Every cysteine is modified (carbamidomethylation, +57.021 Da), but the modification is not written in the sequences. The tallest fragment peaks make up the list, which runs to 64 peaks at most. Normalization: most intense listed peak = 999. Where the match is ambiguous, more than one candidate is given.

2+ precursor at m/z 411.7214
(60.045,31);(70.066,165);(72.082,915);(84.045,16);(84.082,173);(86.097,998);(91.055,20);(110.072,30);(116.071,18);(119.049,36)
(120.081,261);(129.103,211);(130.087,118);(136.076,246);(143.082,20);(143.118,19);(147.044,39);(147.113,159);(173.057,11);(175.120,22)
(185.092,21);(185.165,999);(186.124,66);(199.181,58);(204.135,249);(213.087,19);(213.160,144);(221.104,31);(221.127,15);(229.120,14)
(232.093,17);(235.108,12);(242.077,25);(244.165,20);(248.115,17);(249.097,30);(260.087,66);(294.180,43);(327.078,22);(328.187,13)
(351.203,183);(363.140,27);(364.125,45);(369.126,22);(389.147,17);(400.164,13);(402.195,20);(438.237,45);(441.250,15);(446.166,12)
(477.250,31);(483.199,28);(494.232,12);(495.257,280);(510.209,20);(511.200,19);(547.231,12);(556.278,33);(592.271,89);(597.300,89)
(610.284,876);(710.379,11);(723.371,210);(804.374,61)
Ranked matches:
#1 VIN(deam)GSFGK - very strong
Modified residues: deamidation on N3
Precursor error: -0.1 ppm
Matched intensity: 82%
Cleavages seen: 7 of 7
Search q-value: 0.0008
Observed mass: 821.428 Da
Order not fixed by the main ion series: none
Peak annotations:
60.045  imm. S
72.082  imm. V
84.082  imm. K-NH3
86.097  imm. L/I
120.081  imm. F
129.103  y_1-H2O
130.087  y_1-NH3
147.113  y_1
173.057  internal N(deam)G
185.165  a_2
186.124  y_2-H2O
204.135  y_2
213.160  b_2
229.120  internal IN(deam)
235.108  internal SF
242.077  internal N(deam)GS-H2O
260.087  internal N(deam)GS
328.187  b_3
351.203  y_3
438.237  y_4
477.250  y_5-H2O
495.257  y_5
592.271  y_6-H2O
610.284  y_6
723.371  y_7

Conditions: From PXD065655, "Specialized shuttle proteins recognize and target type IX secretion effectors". Sample source (organism): Flavobacterium johnsoniae. Sample details: strain: CJ1827 (streptomycin-resistant derivative of ATCC 17061); material: cell lysate; medium: Casitone Yeast Extract (CYE); extract: anti-GFP co-immunoprecipitation after DSSO cross-linking. The protease here was trypsin. Instrument of acquisition: Q Exactive Plus. Fragment m/z values are singly charged equivalents where a charge could be assigned, and as recorded otherwise.